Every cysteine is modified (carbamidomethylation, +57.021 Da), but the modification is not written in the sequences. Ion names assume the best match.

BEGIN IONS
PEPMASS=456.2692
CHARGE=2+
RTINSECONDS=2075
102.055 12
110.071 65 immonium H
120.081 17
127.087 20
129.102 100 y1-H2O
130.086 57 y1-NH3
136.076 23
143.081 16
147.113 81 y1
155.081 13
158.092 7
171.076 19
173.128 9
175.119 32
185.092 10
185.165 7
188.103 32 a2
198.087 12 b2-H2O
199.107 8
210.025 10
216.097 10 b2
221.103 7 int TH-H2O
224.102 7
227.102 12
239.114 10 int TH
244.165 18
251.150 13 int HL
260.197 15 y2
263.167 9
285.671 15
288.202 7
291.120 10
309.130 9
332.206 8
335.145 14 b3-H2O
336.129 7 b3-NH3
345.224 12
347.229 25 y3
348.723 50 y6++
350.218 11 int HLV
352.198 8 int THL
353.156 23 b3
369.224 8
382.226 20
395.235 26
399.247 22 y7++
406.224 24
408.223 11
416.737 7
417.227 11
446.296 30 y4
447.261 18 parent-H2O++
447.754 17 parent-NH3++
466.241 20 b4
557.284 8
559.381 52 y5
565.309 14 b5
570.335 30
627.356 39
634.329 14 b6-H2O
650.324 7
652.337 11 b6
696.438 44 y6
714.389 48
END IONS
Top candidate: NTHLVSLK - 0.99
Modified residues: none
Elemental formula: C40H70N12O12
Theoretical neutral mass: 910.5236 Da
Explained intensity: 59%
Cleavages seen: 7 of 7
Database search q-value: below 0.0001
From protein: 2-oxoglutarate dehydrogenase-like, mitochondrial (OGDHL, Q9ULD0)
Residues: 986-993
Species: Homo sapiens
Order not shown by the fragments: none

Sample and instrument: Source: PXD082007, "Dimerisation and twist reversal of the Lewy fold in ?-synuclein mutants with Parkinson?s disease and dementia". The sample comes from Homo sapiens. Recorded for this sample: material: brain; extract: sarkosyl-insoluble fraction; clinical group: Parkinson's disease; method: label-free LC-MS/MS, Q Exactive Plus. For digestion, trypsin was used. Fragmentation was carried out by HCD.